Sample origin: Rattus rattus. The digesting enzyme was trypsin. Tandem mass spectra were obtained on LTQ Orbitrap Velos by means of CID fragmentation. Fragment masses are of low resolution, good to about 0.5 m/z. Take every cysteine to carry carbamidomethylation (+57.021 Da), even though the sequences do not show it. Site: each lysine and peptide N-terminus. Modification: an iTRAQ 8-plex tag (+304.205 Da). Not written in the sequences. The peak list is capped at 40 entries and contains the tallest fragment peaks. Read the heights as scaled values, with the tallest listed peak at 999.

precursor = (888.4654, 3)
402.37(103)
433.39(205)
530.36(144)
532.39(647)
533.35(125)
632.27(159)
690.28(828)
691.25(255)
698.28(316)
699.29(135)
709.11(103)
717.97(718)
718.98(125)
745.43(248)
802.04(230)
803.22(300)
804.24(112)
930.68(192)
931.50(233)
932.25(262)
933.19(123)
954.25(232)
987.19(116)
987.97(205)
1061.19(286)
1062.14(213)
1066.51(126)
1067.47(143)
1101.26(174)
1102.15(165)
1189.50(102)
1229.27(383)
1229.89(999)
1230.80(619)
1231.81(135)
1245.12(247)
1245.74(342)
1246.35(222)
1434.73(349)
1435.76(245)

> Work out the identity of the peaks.
ion	m/z
y4	530.36
y5	690.28
y6	803.22
y7	932.25
y8	1061.19
y11	1434.73
y11(2+)	717.97
y17(2+)	1066.51
b2	532.39
b6	954.25
b7	1101.26
b8	1229.27
b10(2+)	745.43
b11(2+)	802.04
b13(2+)	930.68
b14(2+)	987.97
b15(2+)	1067.47
b18(2+)	1245.12
a4	698.28
y6(2+) or y3	402.37
b2 13C	533.35
y5 13C	691.25
y6 13C	804.24
y7 13C	933.19
y8 13C	1062.14
y11 13C	1435.76

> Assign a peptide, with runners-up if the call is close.
QVPPDLFQPYIEEICQNLR
Est. probability: 0.99
Could also be: none close

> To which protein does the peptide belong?
Beta-adrenergic receptor kinase 1 (Grk2, P26817, Rattus norvegicus), residues 140 to 158.

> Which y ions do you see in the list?
y4, y5, y6, y7, y8, y11 and y17.